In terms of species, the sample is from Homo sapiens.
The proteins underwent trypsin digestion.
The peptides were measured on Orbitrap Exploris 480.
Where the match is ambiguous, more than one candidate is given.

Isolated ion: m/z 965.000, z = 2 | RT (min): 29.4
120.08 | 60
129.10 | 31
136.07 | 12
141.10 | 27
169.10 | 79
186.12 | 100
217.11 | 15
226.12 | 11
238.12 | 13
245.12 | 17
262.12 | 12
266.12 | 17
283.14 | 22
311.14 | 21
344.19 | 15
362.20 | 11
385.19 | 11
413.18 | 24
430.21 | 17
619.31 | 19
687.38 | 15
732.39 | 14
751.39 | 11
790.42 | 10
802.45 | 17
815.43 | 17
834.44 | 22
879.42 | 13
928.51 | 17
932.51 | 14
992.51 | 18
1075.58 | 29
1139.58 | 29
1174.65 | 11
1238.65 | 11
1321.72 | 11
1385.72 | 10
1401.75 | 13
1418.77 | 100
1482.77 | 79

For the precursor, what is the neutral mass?
1927.985 Da. Working: subtract the proton mass 1.00728 from the m/z, then multiply by 2.

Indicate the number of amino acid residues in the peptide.
Peptide length = 15 residues.

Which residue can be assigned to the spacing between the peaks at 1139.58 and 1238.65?
The spacing of 99.07 matches valine (V), whose residue mass is 99.07.

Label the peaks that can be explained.
1418.77 y12-CH4SO | 1482.77 y12 | 120.08 Imm-F | 129.10 y1-H2O | 1139.58 y9 | 1075.58 y9-CH4SO | 834.44 y13++ | 619.31 y5 | 992.51 y8 | 430.21 b3-NH3 | 802.45 y13-CH4SO++ | 928.51 y8-CH4SO | 815.43 y7-CH4SO | 344.19 y3-H2O | 732.39 y6 | 879.42 y7 | 262.12 b2 | 1238.65 y10 | 1174.65 y10-CH4SO | 751.39 int(PFVFLM[Oxidation]) | 1321.72 y11-CH4SO | 362.20 y3 | 1385.72 y11 | 790.42 b6

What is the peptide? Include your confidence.
- FNK[Carbamidomethyl]PFVFLM[Oxidation]IEQNTK (90%)

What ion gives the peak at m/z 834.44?
The annotation at m/z 834.44 is y13++, which stands for the last 13 residues (KPFVFLMIEQNTK), charge 2+.

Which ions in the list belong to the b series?
b2 and b6.

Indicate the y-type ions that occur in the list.
y3, y5, y6, y7, y8, y9, y10, y11, y12 and y13.